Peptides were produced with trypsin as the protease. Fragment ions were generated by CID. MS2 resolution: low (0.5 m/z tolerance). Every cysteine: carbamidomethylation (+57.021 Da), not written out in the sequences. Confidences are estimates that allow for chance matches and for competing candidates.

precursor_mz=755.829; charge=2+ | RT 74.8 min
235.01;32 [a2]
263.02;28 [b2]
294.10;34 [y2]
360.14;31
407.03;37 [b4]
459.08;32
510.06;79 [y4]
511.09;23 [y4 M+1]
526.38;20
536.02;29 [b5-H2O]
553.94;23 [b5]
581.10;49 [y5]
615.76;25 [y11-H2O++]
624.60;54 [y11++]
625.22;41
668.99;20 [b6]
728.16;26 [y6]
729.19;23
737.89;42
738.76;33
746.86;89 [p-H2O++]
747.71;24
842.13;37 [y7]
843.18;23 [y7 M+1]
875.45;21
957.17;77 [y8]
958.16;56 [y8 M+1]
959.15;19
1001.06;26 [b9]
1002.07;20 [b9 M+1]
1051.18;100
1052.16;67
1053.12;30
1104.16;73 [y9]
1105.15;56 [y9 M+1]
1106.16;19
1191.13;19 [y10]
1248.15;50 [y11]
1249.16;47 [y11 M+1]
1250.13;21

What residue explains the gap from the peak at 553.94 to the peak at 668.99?
The spacing of 115.05 matches aspartate (D), whose residue mass is 115.03.

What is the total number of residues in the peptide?
A total of 13 residues.

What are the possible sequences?
DFGSFDNFASEFK (99%)

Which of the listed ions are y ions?
y2, y4, y5, y6, y7, y8, y9, y10 and y11.

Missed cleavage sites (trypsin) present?
Missed sites: 0.

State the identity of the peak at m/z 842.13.
It is y7 at m/z 842.13: the last 7 residues (NFASEFK), charge 1+.